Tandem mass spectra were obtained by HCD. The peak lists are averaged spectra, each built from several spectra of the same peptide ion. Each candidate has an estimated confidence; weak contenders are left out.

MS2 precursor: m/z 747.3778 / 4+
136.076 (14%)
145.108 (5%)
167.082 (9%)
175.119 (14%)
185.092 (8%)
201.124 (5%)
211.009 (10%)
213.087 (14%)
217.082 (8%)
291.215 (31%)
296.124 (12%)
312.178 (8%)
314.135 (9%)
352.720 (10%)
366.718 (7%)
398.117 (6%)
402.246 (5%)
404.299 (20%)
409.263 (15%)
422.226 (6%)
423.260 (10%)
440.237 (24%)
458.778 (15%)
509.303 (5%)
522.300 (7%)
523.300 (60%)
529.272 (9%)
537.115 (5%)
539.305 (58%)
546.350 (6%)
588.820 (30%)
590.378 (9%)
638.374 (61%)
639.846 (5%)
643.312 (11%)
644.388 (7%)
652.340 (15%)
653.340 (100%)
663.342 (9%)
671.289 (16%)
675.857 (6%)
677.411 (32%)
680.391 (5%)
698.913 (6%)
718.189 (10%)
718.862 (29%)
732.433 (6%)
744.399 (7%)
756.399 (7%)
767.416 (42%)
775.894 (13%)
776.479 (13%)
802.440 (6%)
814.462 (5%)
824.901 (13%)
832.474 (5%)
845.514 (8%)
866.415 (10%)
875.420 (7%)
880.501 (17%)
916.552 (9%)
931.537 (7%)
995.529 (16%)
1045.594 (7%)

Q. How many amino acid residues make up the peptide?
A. The peptide has 22 residues.

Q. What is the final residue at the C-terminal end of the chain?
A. Arginine, i.e. R.

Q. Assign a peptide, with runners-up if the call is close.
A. [iTRAQ4plex]-EK[iTRAQ4plex]WLAEMEMPDTLEDLEVVQHR - 99%

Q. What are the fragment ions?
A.
145.108 → cleaved tag
175.119 → y1
185.092 → internal PD-CO
213.087 → internal PD
217.082 → internal DT
296.124 → internal PDT-H2O
312.178 → y2
314.135 → internal PDT
366.718 → b3²⁺
422.226 → y3-H2O
423.260 → b4²⁺
440.237 → y3
458.778 → b5²⁺
523.300 → b6²⁺
539.305 → y4
546.350 → b2
588.820 → b7²⁺
638.374 → y5
653.340 → b8²⁺
671.289 → internal PDTLED
718.862 → b9²⁺
732.433 → b3
767.416 → y6
775.894 → y13²⁺
824.901 → b11²⁺
845.514 → b4
866.415 → b12-H2O²⁺
875.420 → b12²⁺
880.501 → y7
916.552 → b5
995.529 → y8
1045.594 → b6

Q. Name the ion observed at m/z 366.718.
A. Peak m/z 366.718 -> b3²⁺: the first 3 residues (EKW), charge 2+.